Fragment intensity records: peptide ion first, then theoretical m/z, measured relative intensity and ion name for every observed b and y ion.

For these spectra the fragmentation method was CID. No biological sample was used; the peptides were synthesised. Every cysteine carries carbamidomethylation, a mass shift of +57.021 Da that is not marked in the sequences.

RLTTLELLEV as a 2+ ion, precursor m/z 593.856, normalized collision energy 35
[
1069.625;48 (b9)
940.583;290 (b8)
917.519;1 (y8)
827.499;142 (b7)
816.471;2 (y7)
715.424;22 (y6)
714.414;72 (b6)
602.340;8 (y5)
535.316;1000 (b9++)
473.297;40 (y4)
472.288;6 (b4)
470.795;324 (b8++)
414.253;49 (b7++)
371.240;5 (b3)
360.213;39 (y3)
357.711;2 (b6++)
270.192;3 (b2)
247.129;66 (y2)
]

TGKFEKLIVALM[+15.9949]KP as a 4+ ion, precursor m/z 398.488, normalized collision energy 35
[
1016.614;2 (b9)
917.545;2 (b8)
804.461;7 (b7)
738.436;1 (b13++)
716.933;1 (y12++)
691.377;9 (b6)
674.391;50 (y6)
674.389;50 (b12++)
652.886;2 (y11++)
600.871;73 (b11++)
579.352;8 (y10++)
575.322;597 (y5)
563.282;125 (b5)
544.329;1000 (b10++)
514.830;41 (y9++)
508.811;554 (b9++)
504.285;813 (y4)
497.299;113 (y13+++)
492.627;144 (b13+++)
478.291;29 (y12+++)
459.276;359 (b8++)
449.928;71 (b12+++)
434.240;18 (b4)
402.734;9 (b7++)
400.917;2 (b11+++)
391.201;684 (y3)
363.222;892 (b10+++)
346.192;14 (b6++)
343.556;15 (y9+++)
339.543;566 (b9+++)
337.699;66 (y6++)
306.520;15 (b8+++)
288.165;464 (y5++)
287.171;24 (b3)
282.145;71 (b5++)
268.825;44 (b7+++)
252.646;303 (y4++)
244.166;60 (y2)
231.131;9 (b6+++)
196.104;10 (y3++)
159.076;7 (b2)
144.089;1 (b3++)
116.071;11 (y1)
]

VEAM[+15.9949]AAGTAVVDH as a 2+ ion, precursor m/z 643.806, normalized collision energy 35
[
1187.536;7 (y12)
1131.535;47 (b12)
1058.494;281 (y11)
1016.508;70 (b11)
987.456;187 (y10)
917.440;172 (b10)
840.421;560 (y9)
818.371;97 (b9)
769.384;600 (y8)
747.334;62 (b8)
698.347;1000 (y7)
594.272;41 (y12++)
589.265;513 (b6)
540.278;233 (y5)
529.750;877 (y11++)
518.228;228 (b5)
494.232;57 (y10++)
469.241;203 (y4)
447.191;155 (b4)
385.196;5 (y8++)
370.172;221 (y3)
300.155;88 (b3)
271.104;96 (y2)
229.118;122 (b2)
]

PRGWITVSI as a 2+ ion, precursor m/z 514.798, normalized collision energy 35
[
931.536;2 (y8)
897.494;130 (b8)
810.462;1000 (b7)
775.435;5 (y7)
718.413;1 (y6)
711.394;219 (b6)
610.346;269 (b5)
532.334;19 (y5)
497.262;148 (b4)
449.251;593 (b8++)
419.250;71 (y4)
405.735;114 (b7++)
356.200;40 (b6++)
318.202;70 (y3)
311.183;3 (b3)
305.677;11 (b5++)
254.161;22 (b2)
249.135;5 (b4++)
219.134;541 (y2)
]

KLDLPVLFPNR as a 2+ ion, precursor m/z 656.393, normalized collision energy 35
[
1183.683;114 (y10)
1137.667;15 (b10)
1070.599;198 (y9)
1023.624;4 (b9)
955.572;214 (y8)
926.571;96 (b8)
842.488;1000 (y7)
779.503;81 (b7)
745.436;32 (y6)
666.419;22 (b6)
646.367;81 (y5)
592.345;7 (y10++)
569.337;2 (b10++)
567.350;8 (b5)
533.283;152 (y4)
512.315;1 (b9++)
478.290;8 (y8++)
470.297;172 (b4)
421.748;15 (y7++)
390.255;1 (b7++)
386.215;117 (y3)
373.221;1 (y6++)
357.213;67 (b3)
289.162;2 (y2)
284.179;1 (b5++)
242.186;19 (b2)
]

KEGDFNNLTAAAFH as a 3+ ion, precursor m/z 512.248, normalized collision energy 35
[
1090.516;1 (b10)
1019.479;13 (b9)
918.432;63 (b8)
844.431;5 (y8)
805.348;138 (b7)
730.388;31 (y7)
691.305;28 (b6)
690.333;13 (b13++)
639.299;6 (y12++)
617.304;1000 (y6)
610.788;2 (y11++)
581.280;72 (b11++)
577.262;16 (b5)
553.275;8 (y10++)
545.762;97 (b10++)
516.257;25 (y5)
510.243;1 (b9++)
479.741;12 (y9++)
459.719;794 (b8++)
445.219;523 (y4)
430.193;23 (b4)
422.719;9 (y8++)
403.177;93 (b7++)
374.182;96 (y3)
365.698;28 (y7++)
346.156;9 (b6++)
315.166;3 (b3)
309.156;117 (y6++)
303.145;53 (y2)
289.134;1 (b5++)
258.632;31 (y5++)
223.113;5 (y4++)
187.595;2 (y3++)
158.087;1 (b3++)
156.077;35 (y1)
152.076;1 (y2++)
]

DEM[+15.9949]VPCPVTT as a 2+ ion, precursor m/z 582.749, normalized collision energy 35
[
1049.464;12 (y9)
1045.433;175 (b9)
944.385;337 (b8)
920.422;97 (y8)
845.317;129 (b7)
773.386;179 (y7)
748.264;434 (b6)
674.318;1000 (y6)
588.233;98 (b5)
577.265;913 (y5)
491.181;836 (b4)
417.234;279 (y4)
392.112;207 (b3)
320.182;127 (y3)
245.077;210 (b2)
221.113;66 (y2)
]

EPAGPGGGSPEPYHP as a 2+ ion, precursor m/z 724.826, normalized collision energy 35
[
1333.581;10 (b14)
1222.549;16 (y13)
1196.522;56 (b13)
1151.512;81 (y12)
1094.490;171 (y11)
1033.458;10 (b12)
997.437;100 (y10)
940.416;332 (y9)
936.406;81 (b11)
883.394;333 (y8)
826.373;255 (y7)
807.363;17 (b10)
739.341;1000 (y6)
710.310;98 (b9)
667.294;461 (b14++)
660.304;68 (y14++)
642.288;50 (y5)
623.278;33 (b8)
611.778;318 (y13++)
576.259;455 (y12++)
566.257;16 (b7)
547.749;885 (y11++)
513.246;978 (y4)
509.235;20 (b6)
499.222;11 (y10++)
452.214;5 (b5)
442.201;2 (y8++)
416.193;25 (y3)
355.161;4 (b4)
298.140;11 (b3)
253.130;58 (y2)
]

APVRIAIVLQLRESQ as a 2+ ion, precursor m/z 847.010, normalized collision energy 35
[
1621.975;1 (y14)
1546.943;90 (b14)
1459.911;9 (b13)
1425.854;6 (y12)
1330.868;22 (b12)
1269.753;139 (y11)
1174.767;83 (b11)
1156.668;166 (y10)
1085.631;101 (y9)
1061.683;99 (b10)
972.547;91 (y8)
933.624;72 (b9)
873.479;81 (y7)
820.540;275 (b8)
811.491;253 (y14++)
773.975;1000 (b14++)
760.395;168 (y6)
730.459;166 (b13++)
721.472;166 (b7)
713.430;113 (y12++)
665.938;159 (b12++)
635.380;17 (y11++)
632.336;54 (y5)
608.388;90 (b6)
587.887;58 (b11++)
543.319;26 (y9++)
537.351;38 (b5)
531.345;52 (b10++)
519.252;25 (y4)
467.316;18 (b9++)
437.243;11 (y7++)
424.267;61 (b4)
363.151;13 (y3)
361.240;18 (b7++)
268.166;8 (b3)
]